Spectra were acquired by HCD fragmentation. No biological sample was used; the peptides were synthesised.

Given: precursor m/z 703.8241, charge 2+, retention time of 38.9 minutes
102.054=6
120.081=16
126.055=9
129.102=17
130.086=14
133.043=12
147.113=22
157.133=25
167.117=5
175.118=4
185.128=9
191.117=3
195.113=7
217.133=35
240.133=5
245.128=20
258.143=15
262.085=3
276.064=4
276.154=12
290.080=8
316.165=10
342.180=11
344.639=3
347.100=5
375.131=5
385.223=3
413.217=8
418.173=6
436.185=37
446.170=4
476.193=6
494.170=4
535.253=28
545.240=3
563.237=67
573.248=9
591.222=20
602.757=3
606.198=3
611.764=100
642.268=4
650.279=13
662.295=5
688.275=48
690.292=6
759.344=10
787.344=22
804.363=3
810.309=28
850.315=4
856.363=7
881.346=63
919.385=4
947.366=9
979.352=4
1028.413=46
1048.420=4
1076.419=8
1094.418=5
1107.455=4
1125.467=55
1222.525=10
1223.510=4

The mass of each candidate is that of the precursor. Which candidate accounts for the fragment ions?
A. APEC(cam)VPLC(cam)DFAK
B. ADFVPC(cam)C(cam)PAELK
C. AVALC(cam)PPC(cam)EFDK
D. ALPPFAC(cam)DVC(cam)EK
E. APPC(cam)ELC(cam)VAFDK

Option D: ALPPFAC(cam)DVC(cam)EK. The matched b and y ions number 1 for A, 4 for B, 1 for C, 13 for D and 1 for E.

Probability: 99%
Assignments: y1 = 147.11 | y2 = 276.15 | y3 = 436.19 | y4 = 535.25 | y5 = 650.28 | y6 = 810.31 | y7 = 881.35 | y8 = 1028.41 | y9 = 1125.47 | y9^2 = 563.24 | y10 = 1222.53 | y10^2 = 611.76 | b2 = 185.13 | y1-H2O = 129.10 | y1-NH3 = 130.09 | y2-H2O = 258.14 | y3-H2O = 418.17 | y9-H2O = 1107.46 | y10-H2O^2 = 602.76 | b2-H2O = 167.12 | a2 = 157.13 | int(PP) = 195.11 | int(PF-CO) = 217.13 | int(PF) = 245.13 | int(C(cam)E-CO) = 262.09 | int(C(cam)D) = 276.06 | int(C(cam)E) = 290.08 | int(PFA) = 316.17 | int(PPF) = 342.18 | int(AC(cam)D) = 347.10 | int(C(cam)DV) = 375.13 | int(PPFA) = 413.22 | int(AC(cam)DV) = 446.17 | int(PFAC(cam)) = 476.19 | int(FAC(cam)D) = 494.17 | int(PPFAC(cam)) = 573.25 | int(PFAC(cam)D) = 591.22 | int(PPFAC(cam)D) = 688.28 | int(PFAC(cam)DV) = 690.29 | immonium E = 102.05 | immonium F = 120.08 | immonium C(cam) = 133.04